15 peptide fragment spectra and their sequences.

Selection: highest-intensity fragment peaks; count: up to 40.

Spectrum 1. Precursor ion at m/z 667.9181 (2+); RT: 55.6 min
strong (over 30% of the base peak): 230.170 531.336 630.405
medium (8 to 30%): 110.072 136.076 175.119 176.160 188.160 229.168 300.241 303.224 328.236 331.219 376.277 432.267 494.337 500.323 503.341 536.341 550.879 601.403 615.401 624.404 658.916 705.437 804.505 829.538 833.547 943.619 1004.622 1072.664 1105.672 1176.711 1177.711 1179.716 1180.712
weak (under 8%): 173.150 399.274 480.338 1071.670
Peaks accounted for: 705.44 -> y4; 804.51 -> y5; 1004.62 -> y7; 331.22 -> b1; 432.27 -> b2; 531.34 -> b3; 630.41 -> b4; 494.34 -> b5^2; 550.88 -> b6^2; 615.40 -> b7^2; 303.22 -> a1; 503.34 -> a3; 658.92 -> precursor-H2O^2; 230.17 -> whole tag
Shortlist:
  [TMT6plex]-TTVVK[TMT6plex]LES, probability 0.99
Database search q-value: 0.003 | Source protein: Large ribosomal subunit protein uL6 (RpL9, P50882) | Position in protein: 183-190 | Measured neutral mass: 1333.822 Da

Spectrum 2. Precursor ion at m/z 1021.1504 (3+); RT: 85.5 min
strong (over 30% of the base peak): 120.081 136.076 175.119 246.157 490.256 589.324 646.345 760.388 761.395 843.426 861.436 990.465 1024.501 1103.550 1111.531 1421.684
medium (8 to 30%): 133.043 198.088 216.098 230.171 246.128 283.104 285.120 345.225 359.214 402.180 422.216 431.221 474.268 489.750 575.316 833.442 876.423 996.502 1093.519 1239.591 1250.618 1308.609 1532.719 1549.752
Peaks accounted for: 175.12 -> y1; 246.16 -> y2; 345.23 -> y3; 474.27 -> y4; 575.32 -> y5; 761.40 -> y6; 876.42 -> y7; 990.47 -> y8; 1103.55 -> y9; 1250.62 -> y10; 1421.68 -> y12; 1549.75 -> y13; 359.21 -> b1; 490.26 -> b2; 589.32 -> b3; 646.35 -> b4; 760.39 -> b5; 861.44 -> b6; 1024.50 -> b7; 1111.53 -> b8; 1239.59 -> b9; 1532.72 -> y13-NH3; 843.43 -> b6-H2O; 1093.52 -> b8-H2O; 833.44 -> a6; 996.50 -> a7; 198.09 -> internal-NT-H2O; 216.10 -> internal-NT; 402.18 -> internal-QC[Carbamidomethyl]I; 120.08 -> imm. F; 133.04 -> imm. C(cam); 136.08 -> imm. Y; 230.17 -> whole tag
Shortlist:
  [TMT6plex]-EMVGNTYSQC[Carbamidomethyl]IQGNFLNDWTEVAR, probability 0.99
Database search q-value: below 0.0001 | Source protein: Probable enoyl-CoA hydratase, mitochondrial (Echs1, Q7JR58) | Position in protein: 107-130 | Measured neutral mass: 3060.429 Da

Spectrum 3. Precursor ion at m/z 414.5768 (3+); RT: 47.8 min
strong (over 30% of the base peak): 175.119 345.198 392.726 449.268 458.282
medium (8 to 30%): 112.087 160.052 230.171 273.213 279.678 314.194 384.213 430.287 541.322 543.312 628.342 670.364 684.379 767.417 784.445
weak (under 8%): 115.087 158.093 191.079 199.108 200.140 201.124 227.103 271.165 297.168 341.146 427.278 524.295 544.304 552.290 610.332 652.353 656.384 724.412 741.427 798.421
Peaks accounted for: 175.12 -> y1; 279.68 -> y4^2; 784.45 -> y6; 392.73 -> y6^2; 449.27 -> y7^2; 345.20 -> b1; 458.28 -> b2; 684.38 -> b4; 798.42 -> b5; 158.09 -> y1-NH3; 314.19 -> y2-NH3; 427.28 -> y3-NH3; 541.32 -> y4-NH3; 271.17 -> y4-NH3^2; 670.36 -> y5-NH3; 767.42 -> y6-NH3; 384.21 -> y6-NH3^2; 430.29 -> a2; 656.38 -> a4; 199.11 -> internal-PE-CO; 227.10 -> internal-PE; 341.15 -> internal-PEN; 610.33 -> internal-PENIR; 112.09 -> imm. R-NH3; 230.17 -> whole tag
Shortlist:
  [TMT6plex]-DLPENIRR, probability 0.99
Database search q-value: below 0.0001 | Source protein: Protein suppressor of variegation 3-7 (Su(var)3-7, P20193) | Position in protein: 1118-1125 | Measured neutral mass: 1240.709 Da

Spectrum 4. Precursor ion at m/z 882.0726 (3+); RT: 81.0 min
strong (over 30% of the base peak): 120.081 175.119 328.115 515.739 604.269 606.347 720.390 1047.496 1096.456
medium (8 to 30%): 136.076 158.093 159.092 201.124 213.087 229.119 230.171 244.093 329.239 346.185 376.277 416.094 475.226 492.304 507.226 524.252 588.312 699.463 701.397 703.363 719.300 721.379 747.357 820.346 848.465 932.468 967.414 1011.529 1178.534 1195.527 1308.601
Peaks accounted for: 175.12 -> y1; 346.19 -> y4; 475.23 -> y5; 604.27 -> y6; 719.30 -> y7; 820.35 -> y8; 967.41 -> y9; 1096.46 -> y10; 1195.53 -> y11; 1308.60 -> y12; 329.24 -> b1; 492.30 -> b2; 606.35 -> b3; 720.39 -> b4; 932.47 -> b6; 1047.50 -> b7; 1178.53 -> b8; 158.09 -> y1-NH3; 703.36 -> b4-NH3; 201.12 -> internal-VE-CO; 213.09 -> internal-PD; 229.12 -> internal-VE; 244.09 -> internal-EGG; 328.12 -> internal-PDD; 120.08 -> imm. F; 136.08 -> imm. Y; 230.17 -> whole tag
Shortlist:
  [TMT6plex]-VYNNPDDMSALVEFTDEEGGGR, probability 0.99
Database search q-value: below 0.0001 | Source protein: Splicing factor 3A subunit 3 (noi, O46106) | Position in protein: 116-137 | Measured neutral mass: 2643.196 Da

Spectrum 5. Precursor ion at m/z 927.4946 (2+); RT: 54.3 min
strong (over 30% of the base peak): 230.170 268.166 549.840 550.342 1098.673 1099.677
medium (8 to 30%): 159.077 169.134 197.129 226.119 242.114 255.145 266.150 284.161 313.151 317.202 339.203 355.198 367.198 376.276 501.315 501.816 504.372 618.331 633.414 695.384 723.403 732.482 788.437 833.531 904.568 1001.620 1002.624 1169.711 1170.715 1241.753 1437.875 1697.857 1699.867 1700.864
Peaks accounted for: 695.38 -> y6; 317.20 -> b1; 618.33 -> b4; 788.44 -> b6; 255.15 -> y2-NH3; 230.17 -> whole tag
Shortlist:
  [TMT6plex]-SATEVAIEEPQPTPR, probability 0.90
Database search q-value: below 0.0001 | Measured neutral mass: 1852.975 Da

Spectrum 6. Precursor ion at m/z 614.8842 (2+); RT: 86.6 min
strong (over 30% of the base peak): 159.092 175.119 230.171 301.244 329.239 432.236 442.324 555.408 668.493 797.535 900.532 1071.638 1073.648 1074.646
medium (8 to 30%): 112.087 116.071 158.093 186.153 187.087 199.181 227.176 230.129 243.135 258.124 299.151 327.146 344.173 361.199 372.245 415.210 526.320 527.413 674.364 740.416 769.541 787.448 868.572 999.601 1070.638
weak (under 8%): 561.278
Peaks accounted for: 175.12 -> y1; 361.20 -> y2; 432.24 -> y3; 561.28 -> y4; 674.36 -> y5; 787.45 -> y6; 900.53 -> y7; 329.24 -> b1; 442.32 -> b2; 555.41 -> b3; 668.49 -> b4; 797.54 -> b5; 868.57 -> b6; 158.09 -> y1-NH3; 344.17 -> y2-NH3; 415.21 -> y3-NH3; 301.24 -> a1; 527.41 -> a3; 769.54 -> a5; 199.18 -> internal-LL-CO; 227.18 -> internal-LL; 230.13 -> internal-AW-CO; 243.14 -> internal-LE; 258.12 -> internal-AW; 112.09 -> imm. R-NH3; 159.09 -> imm. W; 230.17 -> whole tag
Shortlist:
  [TMT6plex]-VLLLEAWR, probability 0.99
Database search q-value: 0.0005 | Source protein: Protein crooked neck (crn, P17886) | Position in protein: 593-600 | Measured neutral mass: 1227.754 Da

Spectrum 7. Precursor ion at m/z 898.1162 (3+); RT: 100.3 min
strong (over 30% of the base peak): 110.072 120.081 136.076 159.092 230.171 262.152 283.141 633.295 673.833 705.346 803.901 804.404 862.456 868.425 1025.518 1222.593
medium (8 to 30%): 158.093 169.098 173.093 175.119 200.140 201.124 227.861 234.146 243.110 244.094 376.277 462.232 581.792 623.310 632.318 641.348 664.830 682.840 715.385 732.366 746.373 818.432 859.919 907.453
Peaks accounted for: 715.39 -> b4; 862.46 -> b5; 1025.52 -> b6; 581.79 -> b7^2; 632.32 -> b8^2; 682.84 -> b9^2; 803.90 -> b11^2; 868.43 -> b12^2; 641.35 -> y6-NH3; 623.31 -> b8-H2O^2; 673.83 -> b9-H2O^2; 859.92 -> b12-NH3^2; 169.10 -> internal-PA; 283.14 -> internal-PAN; 110.07 -> imm. H; 120.08 -> imm. F; 136.08 -> imm. Y; 230.17 -> whole tag; 804.40 -> b11^2 iso1
Shortlist:
  [TMT6plex]-DIEQFYHTTIEEMPANIADLI, probability 0.90
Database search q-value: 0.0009 | Measured neutral mass: 2691.327 Da

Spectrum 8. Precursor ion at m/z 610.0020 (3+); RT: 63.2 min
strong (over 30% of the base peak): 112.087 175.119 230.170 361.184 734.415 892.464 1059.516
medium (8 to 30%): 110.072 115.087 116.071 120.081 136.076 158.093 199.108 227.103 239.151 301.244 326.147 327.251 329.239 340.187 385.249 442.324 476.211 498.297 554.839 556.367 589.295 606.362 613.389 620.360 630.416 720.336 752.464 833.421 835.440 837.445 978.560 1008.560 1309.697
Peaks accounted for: 175.12 -> y1; 361.18 -> y3; 476.21 -> y4; 589.30 -> y5; 720.34 -> y6; 833.42 -> y7; 1059.52 -> y9; 329.24 -> b1; 442.32 -> b2; 556.37 -> b3; 613.39 -> b4; 385.25 -> b5^2; 498.30 -> b7^2; 554.84 -> b8^2; 620.36 -> b9^2; 734.42 -> b11^2; 158.09 -> y1-NH3; 752.46 -> b5-NH3; 978.56 -> b7-NH3; 301.24 -> a1; 199.11 -> internal-PE-CO; 227.10 -> internal-PE; 340.19 -> internal-PEL; 112.09 -> imm. R-NH3; 230.17 -> whole tag
Shortlist:
  [TMT6plex]-VLNGRPELMIDGER, probability 0.99
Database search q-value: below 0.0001 | Source protein: GH14121p (Dmel\CG8043, Q9VHN4) | Position in protein: 312-325 | Measured neutral mass: 1826.984 Da

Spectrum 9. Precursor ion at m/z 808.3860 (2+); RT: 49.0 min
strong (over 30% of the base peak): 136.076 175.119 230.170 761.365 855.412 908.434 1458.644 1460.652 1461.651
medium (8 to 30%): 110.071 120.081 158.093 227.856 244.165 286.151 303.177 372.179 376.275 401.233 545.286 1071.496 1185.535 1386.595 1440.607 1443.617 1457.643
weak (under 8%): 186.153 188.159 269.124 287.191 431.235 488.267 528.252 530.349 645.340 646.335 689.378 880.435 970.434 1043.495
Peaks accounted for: 175.12 -> y1; 303.18 -> y2; 431.24 -> y3; 855.41 -> y6; 970.43 -> y7; 287.19 -> b1; 401.23 -> b3; 488.27 -> b4; 545.29 -> b5; 646.34 -> b6; 761.37 -> b7; 908.43 -> b8; 1071.50 -> b9; 1185.54 -> b10; 158.09 -> y1-NH3; 286.15 -> y2-NH3; 528.25 -> y4-NH3; 880.44 -> a8; 1043.50 -> a9; 120.08 -> imm. F; 136.08 -> imm. Y; 230.17 -> whole tag
Shortlist:
  [TMT6plex]-GGGSGTDFYNQQR, probability 0.99
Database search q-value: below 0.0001 | Source protein: Trailer hitch, isoform H (tral, M9PF20) | Position in protein: 288-300 | Measured neutral mass: 1614.757 Da

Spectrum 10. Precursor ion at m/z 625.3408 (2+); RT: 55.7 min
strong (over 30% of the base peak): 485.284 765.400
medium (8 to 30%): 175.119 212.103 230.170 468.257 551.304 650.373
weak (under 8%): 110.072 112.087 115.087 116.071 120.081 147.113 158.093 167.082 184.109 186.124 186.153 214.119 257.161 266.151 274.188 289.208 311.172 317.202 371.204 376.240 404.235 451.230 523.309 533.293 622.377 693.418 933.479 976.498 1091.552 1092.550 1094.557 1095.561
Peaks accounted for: 175.12 -> y1; 274.19 -> y2; 485.28 -> y4; 933.48 -> y8; 317.20 -> b1; 404.24 -> b2; 551.30 -> b3; 650.37 -> b4; 765.40 -> b5; 976.50 -> b7; 158.09 -> y1-NH3; 257.16 -> y2-NH3; 371.20 -> y3-NH3; 468.26 -> y4-NH3; 533.29 -> b3-H2O; 289.21 -> a1; 376.24 -> a2; 523.31 -> a3; 622.38 -> a4; 184.11 -> internal-PN-CO; 186.12 -> internal-NV-CO; 212.10 -> internal-PN; 214.12 -> internal-NV; 311.17 -> internal-PNV; 112.09 -> imm. R-NH3; 120.08 -> imm. F; 230.17 -> whole tag
Shortlist:
  [TMT6plex]-SSFVDPNVR, probability 0.99
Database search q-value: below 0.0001 | Source protein: Multifunctional protein r (r, P05990) | Position in protein: 164-172 | Measured neutral mass: 1248.667 Da

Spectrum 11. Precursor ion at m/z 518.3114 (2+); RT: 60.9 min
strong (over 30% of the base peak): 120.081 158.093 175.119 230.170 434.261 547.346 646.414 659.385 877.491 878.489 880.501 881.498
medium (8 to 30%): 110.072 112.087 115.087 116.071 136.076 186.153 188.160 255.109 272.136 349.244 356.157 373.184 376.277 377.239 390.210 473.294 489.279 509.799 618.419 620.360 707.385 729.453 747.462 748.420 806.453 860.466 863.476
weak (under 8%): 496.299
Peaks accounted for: 175.12 -> y1; 390.21 -> y3; 489.28 -> y4; 659.39 -> y6; 377.24 -> b1; 434.26 -> b2; 547.35 -> b3; 646.41 -> b4; 747.46 -> b5; 158.09 -> y1-NH3; 272.14 -> y2-NH3; 373.18 -> y3-NH3; 729.45 -> b5-H2O; 349.24 -> a1; 618.42 -> a4; 509.80 -> precursor-NH3^2; 112.09 -> imm. R-NH3; 120.08 -> imm. F; 230.17 -> whole tag
Shortlist:
  [TMT6plex]-FGLVTNR, probability 0.99
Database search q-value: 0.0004 | Source protein: Sterile20-like kinase, isoform B (Slik, Q9W179) | Position in protein: 1310-1316 | Measured neutral mass: 1034.608 Da

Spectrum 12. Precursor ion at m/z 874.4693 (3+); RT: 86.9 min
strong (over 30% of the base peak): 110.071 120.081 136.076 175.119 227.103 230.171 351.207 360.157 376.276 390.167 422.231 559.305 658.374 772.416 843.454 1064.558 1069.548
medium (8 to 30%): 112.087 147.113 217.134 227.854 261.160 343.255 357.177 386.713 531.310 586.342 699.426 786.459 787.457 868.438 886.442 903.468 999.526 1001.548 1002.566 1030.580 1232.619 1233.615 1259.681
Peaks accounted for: 175.12 -> y1; 351.21 -> y6^2; 903.47 -> y8; 559.31 -> b3; 658.37 -> b4; 772.42 -> b5; 843.45 -> b6; 1069.55 -> b8; 1232.62 -> b9; 886.44 -> y8-NH3; 999.53 -> y9-NH3; 1259.68 -> y11-NH3; 531.31 -> a3; 227.10 -> internal-PE; 261.16 -> internal-IF; 357.18 -> internal-DLAG; 390.17 -> internal-PEY; 112.09 -> imm. R-NH3; 120.08 -> imm. F; 136.08 -> imm. Y; 230.17 -> whole tag; 1233.62 -> b9 iso1
Shortlist:
  [TMT6plex]-SNQVNAPEYIFLISDLAGERR, probability 0.90
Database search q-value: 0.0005 | Source protein: Protein strawberry notch (sno, A8JUV0) | Position in protein: 1240-1260 | Measured neutral mass: 2620.386 Da

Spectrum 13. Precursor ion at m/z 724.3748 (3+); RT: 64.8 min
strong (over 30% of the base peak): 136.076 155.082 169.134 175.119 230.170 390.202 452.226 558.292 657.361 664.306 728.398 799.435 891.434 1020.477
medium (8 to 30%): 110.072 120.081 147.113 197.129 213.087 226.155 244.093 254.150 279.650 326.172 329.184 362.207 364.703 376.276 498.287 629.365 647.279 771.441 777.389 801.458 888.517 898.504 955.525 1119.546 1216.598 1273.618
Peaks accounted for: 175.12 -> y1; 452.23 -> y3; 664.31 -> y5; 777.39 -> y6; 891.43 -> y7; 1020.48 -> y8; 1119.55 -> y9; 1216.60 -> y10; 1273.62 -> y11; 390.20 -> b1; 558.29 -> b3; 657.36 -> b4; 728.40 -> b5; 799.44 -> b6; 898.50 -> b7; 955.53 -> b8; 647.28 -> y5-NH3; 362.21 -> a1; 629.37 -> a4; 771.44 -> a6; 155.08 -> internal-GP; 169.13 -> internal-PV-CO; 197.13 -> internal-PV; 213.09 -> internal-PD; 244.09 -> internal-EN; 254.15 -> internal-VGP; 326.17 -> internal-PVE; 136.08 -> imm. Y; 230.17 -> whole tag
Shortlist:
  [TMT6plex]-C[Carbamidomethyl]PAVAAVGPVENLPDYNR, probability 0.99
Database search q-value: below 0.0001 | Source protein: Mitochondrial-processing peptidase subunit beta (UQCR-C1, Q9VFF0) | Position in protein: 443-460 | Measured neutral mass: 2170.103 Da

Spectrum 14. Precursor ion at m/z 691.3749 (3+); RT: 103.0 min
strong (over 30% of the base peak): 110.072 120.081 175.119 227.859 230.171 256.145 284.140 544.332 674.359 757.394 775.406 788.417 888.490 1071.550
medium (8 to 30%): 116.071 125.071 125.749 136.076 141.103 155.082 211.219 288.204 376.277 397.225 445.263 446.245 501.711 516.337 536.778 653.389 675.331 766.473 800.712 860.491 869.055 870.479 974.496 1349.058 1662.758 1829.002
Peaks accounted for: 175.12 -> y1; 288.20 -> y2; 675.33 -> y5; 788.42 -> y6; 974.50 -> y7; 1071.55 -> y8; 757.39 -> y12^2; 446.25 -> b2; 674.36 -> b4; 775.41 -> b5; 888.49 -> b6; 870.48 -> b6-H2O; 860.49 -> a6; 256.15 -> internal-PW-CO; 284.14 -> internal-PW; 397.23 -> internal-IPW; 230.17 -> whole tag
Shortlist:
  [TMT6plex]-SELDTLIPWLEEELR, probability 0.99
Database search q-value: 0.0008 | Source protein: Heat shock protein 75 kDa, mitochondrial (Trap1, A1Z6L9) | Position in protein: 564-578 | Measured neutral mass: 2071.103 Da

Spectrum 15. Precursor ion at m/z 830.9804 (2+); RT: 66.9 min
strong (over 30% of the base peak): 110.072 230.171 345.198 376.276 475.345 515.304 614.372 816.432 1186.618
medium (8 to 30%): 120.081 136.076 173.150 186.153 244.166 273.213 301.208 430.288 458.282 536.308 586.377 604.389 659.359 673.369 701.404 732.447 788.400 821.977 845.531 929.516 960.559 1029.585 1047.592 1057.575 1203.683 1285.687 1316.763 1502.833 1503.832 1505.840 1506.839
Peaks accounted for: 376.28 -> y1; 475.35 -> y2; 604.39 -> y3; 732.45 -> y4; 845.53 -> y5; 960.56 -> y6; 1047.59 -> y7; 1203.68 -> y9; 1316.76 -> y10; 345.20 -> b1; 458.28 -> b2; 515.30 -> b3; 614.37 -> b4; 701.40 -> b5; 816.43 -> b6; 929.52 -> b7; 1057.58 -> b8; 1186.62 -> b9; 1285.69 -> b10; 586.38 -> y3-H2O; 1029.59 -> y7-H2O; 430.29 -> a2; 821.98 -> precursor-H2O^2; 230.17 -> whole tag
Shortlist:
  [TMT6plex]-DIGVSDLQEVK[TMT6plex], probability 0.99
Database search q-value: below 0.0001 | Source protein: Cleavage and polyadenylation specificity factor subunit 6 (Cpsf6, Q9VSH4) | Position in protein: 115-125 | Measured neutral mass: 1659.946 Da

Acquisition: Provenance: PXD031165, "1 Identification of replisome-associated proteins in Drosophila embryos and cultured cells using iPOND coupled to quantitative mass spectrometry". Sampled organism(s): Drosophila melanogaster. Conditions of this sample: extract: iPOND streptavidin pull-down of EdU-labelled nascent chromatin; multiplexed conditions: EdU pulse and thymidine chase replicates. The proteins were cleaved with trypsin. MS/MS fragmentation: HCD.